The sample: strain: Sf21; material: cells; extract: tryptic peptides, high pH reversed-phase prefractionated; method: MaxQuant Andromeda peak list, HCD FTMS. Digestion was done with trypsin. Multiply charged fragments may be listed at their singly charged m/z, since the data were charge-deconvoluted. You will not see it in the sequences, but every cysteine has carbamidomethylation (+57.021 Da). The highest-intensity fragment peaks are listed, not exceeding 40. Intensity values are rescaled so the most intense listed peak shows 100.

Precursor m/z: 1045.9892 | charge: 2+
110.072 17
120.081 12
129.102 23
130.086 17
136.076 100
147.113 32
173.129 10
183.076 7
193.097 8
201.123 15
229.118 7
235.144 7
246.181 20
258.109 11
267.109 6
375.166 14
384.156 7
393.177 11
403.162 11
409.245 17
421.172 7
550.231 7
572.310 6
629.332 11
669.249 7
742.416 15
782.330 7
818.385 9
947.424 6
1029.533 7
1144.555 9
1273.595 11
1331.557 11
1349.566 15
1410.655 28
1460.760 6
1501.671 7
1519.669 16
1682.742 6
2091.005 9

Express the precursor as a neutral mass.
2089.964 Da, which is the difference m/z − 1.00728 multiplied by 2.

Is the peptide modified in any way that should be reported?
Modifications to report: none.

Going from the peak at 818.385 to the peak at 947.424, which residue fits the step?
The spacing of 129.039 matches glutamate (E), whose residue mass is 129.043.

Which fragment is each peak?
147.113 (y1+ +K), 246.181 (y2+ +V), 409.245 (y3+ +Y), 572.310 (y4+ +Y), 629.332 (y5+ +G), 742.416 (y6+ +L), 1029.533 (y9+ +ATD), 1144.555 (y10+ +D), 1273.595 (y11+ +E), 1410.655 (y12+ +H), 258.109 (b3+ +EAG), 421.172 (b4+ +Y), 818.385 (b7+ +FLH), 947.424 (b8+ +E), 1349.566 (b12+), 1519.669 (b14+ +LG), 1682.742 (b15+ +Y), 129.102 (y1-H2O+), 130.086 (y1-NH3+), 183.076 (b2-H2O+), 403.162 (b4-H2O+), 550.231 (b5-H2O+), 1331.557 (b12-H2O+), 1501.671 (b14-H2O+), 393.177 (a4+), 201.123 (int DL-CO), 229.118 (int DL), 267.109 (int HE), 384.156 (int GYY), 110.072 (imm. H), 120.081 (imm. F), 136.076 (imm. Y)

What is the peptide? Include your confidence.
{"EAGYFLHEDATDLGYYVK": 0.99}